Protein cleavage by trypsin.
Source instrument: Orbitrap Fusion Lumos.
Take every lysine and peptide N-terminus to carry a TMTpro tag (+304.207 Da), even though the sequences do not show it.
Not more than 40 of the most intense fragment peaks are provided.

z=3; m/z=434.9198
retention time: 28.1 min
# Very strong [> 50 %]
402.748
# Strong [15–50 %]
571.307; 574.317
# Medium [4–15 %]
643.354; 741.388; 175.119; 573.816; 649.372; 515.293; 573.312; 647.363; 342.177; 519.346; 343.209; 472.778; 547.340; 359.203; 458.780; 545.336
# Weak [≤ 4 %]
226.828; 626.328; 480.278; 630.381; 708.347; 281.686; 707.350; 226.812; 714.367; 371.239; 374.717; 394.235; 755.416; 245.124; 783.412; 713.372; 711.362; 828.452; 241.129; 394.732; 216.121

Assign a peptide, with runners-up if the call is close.
TRPEGVPSR
ID confidence: 98%

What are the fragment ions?
175.12 (y1) | 245.12 (y2-17) | 281.69 (b2^2) | 342.18 (y3-17) | 359.20 (y3) | 394.73 (b4^2) | 472.78 (b6^2) | 515.29 (y5) | 545.34 (b2-17) | 626.33 (y6-18) | 741.39 (y7) | 828.45 (b5-17)

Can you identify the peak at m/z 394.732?
Ion b4^2 is the peak at m/z 394.732: the first 4 residues (TRPE), charge 2+.